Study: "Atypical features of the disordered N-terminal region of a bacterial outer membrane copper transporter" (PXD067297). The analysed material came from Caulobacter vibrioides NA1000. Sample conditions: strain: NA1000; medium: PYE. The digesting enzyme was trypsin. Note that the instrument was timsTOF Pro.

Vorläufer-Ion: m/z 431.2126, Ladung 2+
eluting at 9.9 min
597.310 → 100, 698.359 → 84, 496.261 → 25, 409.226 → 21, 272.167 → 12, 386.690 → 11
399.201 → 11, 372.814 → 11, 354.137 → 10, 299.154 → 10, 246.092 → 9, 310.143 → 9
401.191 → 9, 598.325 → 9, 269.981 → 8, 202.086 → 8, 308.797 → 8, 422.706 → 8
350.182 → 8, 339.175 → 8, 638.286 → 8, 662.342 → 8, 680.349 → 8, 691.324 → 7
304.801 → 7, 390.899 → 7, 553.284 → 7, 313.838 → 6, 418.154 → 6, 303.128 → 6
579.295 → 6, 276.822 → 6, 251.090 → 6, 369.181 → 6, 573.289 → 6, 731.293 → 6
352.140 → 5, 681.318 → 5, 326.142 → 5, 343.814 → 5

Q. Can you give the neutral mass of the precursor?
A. The neutral mass is 860.411 Da, from (m/z − 1.00728) × 2.

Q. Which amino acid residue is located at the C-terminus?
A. Arginine, written R.

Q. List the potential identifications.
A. YTTSHPR
Certainty: almost certain

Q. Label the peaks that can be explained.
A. 272.167 = y2; 409.226 = y3; 496.261 = y4; 597.310 = y5; 299.154 = y5++; 698.359 = y6; 579.295 = y5-H2O; 680.349 = y6-H2O; 681.318 = y6-NH3; 422.706 = precursor-NH3++; 326.142 = internal-TSH

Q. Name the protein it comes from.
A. tRNA-2-methylthio-N(6)-dimethylallyladenosine synthase (miaB, A0A0H3C5U7), residues 239 to 245.

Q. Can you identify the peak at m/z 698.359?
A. Ion y6 is the peak at m/z 698.359: the last 6 residues (TTSHPR), charge 1+.

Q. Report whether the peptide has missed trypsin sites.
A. None.

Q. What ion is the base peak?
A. Assignment for m/z 597.310: y5, i.e. the last 5 residues (TSHPR), charge 1+.